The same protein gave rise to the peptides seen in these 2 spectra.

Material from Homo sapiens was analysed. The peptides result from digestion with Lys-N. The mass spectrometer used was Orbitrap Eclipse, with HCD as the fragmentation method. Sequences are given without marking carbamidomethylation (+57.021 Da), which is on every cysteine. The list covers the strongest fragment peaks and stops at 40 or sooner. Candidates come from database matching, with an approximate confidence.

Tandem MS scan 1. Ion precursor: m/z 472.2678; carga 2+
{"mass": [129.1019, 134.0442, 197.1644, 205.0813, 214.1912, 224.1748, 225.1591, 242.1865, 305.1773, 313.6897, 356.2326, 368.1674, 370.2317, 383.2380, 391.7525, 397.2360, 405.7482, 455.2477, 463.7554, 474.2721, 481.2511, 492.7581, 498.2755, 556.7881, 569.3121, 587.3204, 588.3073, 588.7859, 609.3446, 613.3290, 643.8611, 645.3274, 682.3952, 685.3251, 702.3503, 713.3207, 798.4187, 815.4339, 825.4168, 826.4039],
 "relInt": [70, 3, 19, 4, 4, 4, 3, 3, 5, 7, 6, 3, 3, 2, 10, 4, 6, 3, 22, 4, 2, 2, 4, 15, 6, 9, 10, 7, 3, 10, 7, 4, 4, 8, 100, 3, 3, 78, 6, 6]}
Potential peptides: {"KINNRIAD": "99%"}
Labelled peaks: 134.0442 (y1), 205.0813 (y2), 214.1912 (a2), 224.1748 (b2-H2O), 225.1591 (b2-NH3), 242.1865 (b2), 305.1773 (b5-NH3++), 313.6897 (b5++), 356.2326 (b3), 370.2317 (b6++), 397.2360 (b7-NH3++), 405.7482 (b7++), 463.7554 (parent-NH3++), 498.2755 (int(INNR)), 588.3073 (y5), 609.3446 (b5-NH3), 685.3251 (y6-NH3), 702.3503 (y6), 815.4339 (y7)

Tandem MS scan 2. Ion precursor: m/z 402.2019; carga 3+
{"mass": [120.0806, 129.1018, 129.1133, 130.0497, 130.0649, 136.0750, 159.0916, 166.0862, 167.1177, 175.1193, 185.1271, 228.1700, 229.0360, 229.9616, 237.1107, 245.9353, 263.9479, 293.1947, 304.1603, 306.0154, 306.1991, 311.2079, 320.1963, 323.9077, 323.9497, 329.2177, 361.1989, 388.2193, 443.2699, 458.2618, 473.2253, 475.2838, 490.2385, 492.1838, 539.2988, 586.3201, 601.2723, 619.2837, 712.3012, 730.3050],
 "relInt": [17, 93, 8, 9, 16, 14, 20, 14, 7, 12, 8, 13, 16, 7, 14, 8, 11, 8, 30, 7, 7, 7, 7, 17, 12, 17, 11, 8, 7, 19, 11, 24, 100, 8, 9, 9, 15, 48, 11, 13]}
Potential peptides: {"KVTEQEWRE": "99%"}
Labelled peaks: 129.1133 (Imm-R), 130.0497 (y1-H2O), 159.0916 (Imm-W), 228.1700 (b2), 237.1107 (y3-NH3++), 304.1603 (y2), 311.2079 (b3-H2O), 329.2177 (b3), 458.2618 (b4), 490.2385 (y3), 586.3201 (b5), 601.2723 (y4-H2O), 619.2837 (y4), 730.3050 (y5-NH3)

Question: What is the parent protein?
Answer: Clathrin light chain B (CLTB, P09497).

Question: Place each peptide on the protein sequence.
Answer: KVTEQEWRE (122-130), KINNRIAD (151-158).

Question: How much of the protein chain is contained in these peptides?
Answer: The protein has 229 residues and they cover 17 of them (7%).